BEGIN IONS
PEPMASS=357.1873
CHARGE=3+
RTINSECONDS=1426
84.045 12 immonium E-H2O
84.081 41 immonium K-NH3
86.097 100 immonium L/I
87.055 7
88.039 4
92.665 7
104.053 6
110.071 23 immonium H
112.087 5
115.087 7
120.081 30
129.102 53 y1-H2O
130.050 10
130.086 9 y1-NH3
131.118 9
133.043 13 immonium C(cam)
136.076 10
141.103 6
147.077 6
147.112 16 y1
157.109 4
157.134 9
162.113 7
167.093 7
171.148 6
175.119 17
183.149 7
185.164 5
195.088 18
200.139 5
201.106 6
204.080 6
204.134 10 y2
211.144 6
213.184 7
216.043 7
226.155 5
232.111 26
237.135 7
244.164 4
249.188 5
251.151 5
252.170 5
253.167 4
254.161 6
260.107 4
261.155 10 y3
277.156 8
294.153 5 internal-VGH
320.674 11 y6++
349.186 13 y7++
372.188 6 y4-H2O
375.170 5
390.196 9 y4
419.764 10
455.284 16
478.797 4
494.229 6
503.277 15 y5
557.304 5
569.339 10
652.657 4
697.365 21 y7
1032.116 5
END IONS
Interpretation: LC[+57.0215]VGHLEGGK (99%)
Modified residues: carbamidomethylation on C2 | Calculated mass: 1068.5386 Da | Precursor error: +1.4 ppm | Bonds covered: 7 of 9 | Protein's organism: Homo sapiens | Peptide ends: one end was not made by the enzyme

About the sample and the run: The sample originates from Homo sapiens. Experimental condition: material: saliva. Cleaved with trypsin. The mass spectrometer used was Q Exactive, with HCD as the fragmentation method.